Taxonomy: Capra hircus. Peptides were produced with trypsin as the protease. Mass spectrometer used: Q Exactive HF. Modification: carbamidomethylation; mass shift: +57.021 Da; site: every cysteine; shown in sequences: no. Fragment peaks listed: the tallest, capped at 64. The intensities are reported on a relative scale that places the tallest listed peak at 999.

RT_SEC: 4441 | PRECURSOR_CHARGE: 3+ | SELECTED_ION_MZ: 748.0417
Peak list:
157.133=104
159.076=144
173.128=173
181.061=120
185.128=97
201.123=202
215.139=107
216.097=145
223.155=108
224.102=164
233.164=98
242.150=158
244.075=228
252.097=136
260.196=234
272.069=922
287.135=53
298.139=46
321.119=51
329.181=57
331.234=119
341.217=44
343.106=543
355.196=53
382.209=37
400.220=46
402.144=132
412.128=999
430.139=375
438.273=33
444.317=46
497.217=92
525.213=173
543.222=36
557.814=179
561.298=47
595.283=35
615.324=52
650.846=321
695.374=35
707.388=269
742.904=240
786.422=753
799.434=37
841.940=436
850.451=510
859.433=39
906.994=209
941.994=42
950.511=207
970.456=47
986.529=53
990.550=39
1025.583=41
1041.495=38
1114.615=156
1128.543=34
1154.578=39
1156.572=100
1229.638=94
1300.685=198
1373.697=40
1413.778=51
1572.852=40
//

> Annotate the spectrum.
157.133 [internal AI-CO] | 159.076 [internal AS] | 173.128 [internal SL-CO] | 185.128 [internal AI] | 201.123 [internal SL] | 216.097 [internal QS] | 242.150 [internal LQ] | 244.075 [a2] | 260.196 [y2] | 272.069 [b2] | 287.135 [internal QSA] | 329.181 [internal SLQ] | 331.234 [y3] | 343.106 [b3] | 400.220 [internal ASLQ] | 402.144 [a4] | 412.128 [b4-H2O] | 430.139 [b4] | 444.317 [y4] | 525.213 [b5-H2O] | 543.222 [b5] | 557.814 [y10++] | 615.324 [y11++] | 650.846 [y12++] | 707.388 [y13++] | 742.904 [y14++] | 786.422 [y15++] | 841.940 [y16-NH3++] | 850.451 [y16++] | 906.994 [y17++] | 941.994 [y18-NH3++] | 950.511 [y18++] | 1114.615 [y10] | 1229.638 [y11] | 1300.685 [y12] | 1413.778 [y13]

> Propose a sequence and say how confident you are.
[-17.0265]-QCASLQSAIADAEQRGELALK (very high)

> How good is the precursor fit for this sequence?
Error in ppm: -1.2 (calculated m/z 748.0426).

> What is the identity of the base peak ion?
That's b4-H2O at m/z 412.128, in other words the first 4 residues (QCAS), charge 1+ after loss of water.

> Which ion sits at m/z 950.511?
The peak at m/z 950.511 is y18++: the last 18 residues (SLQSAIADAEQRGELALK), charge 2+.

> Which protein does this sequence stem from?
IF rod domain-containing protein (LOC108633262, A0A452FDX9), residues 401 to 421 (other genes whose proteins hold it: 1).